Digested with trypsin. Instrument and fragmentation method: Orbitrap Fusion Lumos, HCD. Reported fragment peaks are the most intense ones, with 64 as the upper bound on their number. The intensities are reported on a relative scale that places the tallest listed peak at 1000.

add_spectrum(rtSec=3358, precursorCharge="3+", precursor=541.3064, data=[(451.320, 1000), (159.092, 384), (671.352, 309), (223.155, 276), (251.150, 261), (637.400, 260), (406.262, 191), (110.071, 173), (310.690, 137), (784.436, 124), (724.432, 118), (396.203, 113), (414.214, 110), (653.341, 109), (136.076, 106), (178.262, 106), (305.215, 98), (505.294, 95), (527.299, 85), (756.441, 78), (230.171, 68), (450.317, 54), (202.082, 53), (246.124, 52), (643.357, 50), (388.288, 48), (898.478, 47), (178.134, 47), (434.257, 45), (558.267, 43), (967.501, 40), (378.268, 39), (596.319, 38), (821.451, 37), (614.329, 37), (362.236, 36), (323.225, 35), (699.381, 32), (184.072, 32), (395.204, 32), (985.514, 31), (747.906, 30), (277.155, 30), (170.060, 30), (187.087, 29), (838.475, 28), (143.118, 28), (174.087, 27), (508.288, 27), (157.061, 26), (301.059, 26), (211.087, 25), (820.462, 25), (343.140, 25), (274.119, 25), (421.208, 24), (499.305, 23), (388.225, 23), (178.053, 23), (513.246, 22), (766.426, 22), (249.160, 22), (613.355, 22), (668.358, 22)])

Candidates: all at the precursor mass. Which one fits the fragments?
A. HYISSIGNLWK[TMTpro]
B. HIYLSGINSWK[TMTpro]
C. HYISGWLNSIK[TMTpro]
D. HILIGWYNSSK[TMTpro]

B, HIYLSGINSWK[TMTpro]. Totals of matched b and y ions: 4 for A, 12 for B, 3 for C and 2 for D.

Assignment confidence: 0.99
Annotated peaks:
imm(H)	110.071
imm(Y)	136.076
imm(W)	159.092
NS-CO internal	174.087
NS-H2O internal	184.072
NS internal	202.082
a2+	223.155
SW-CO internal	246.124
IY-CO internal	249.160
b2+	251.150
SW internal	274.119
IY internal	277.155
intact tag	305.215
y2-NH3++	310.690
b3-H2O+	396.203
b3+	414.214
YLSG internal	421.208
y1+	451.320
a4+	499.305
b4+	527.299
b5-H2O+	596.319
b5+	614.329
y2+	637.400
a6+	643.357
b6-H2O+	653.341
b6+	671.352
y3+	724.432
a7+	756.441
b7-H2O+	766.426
b7+	784.436
y4-H2O+	820.462
y4-NH3+	821.451
y4+	838.475
b8+	898.478
b9-H2O+	967.501
b9+	985.514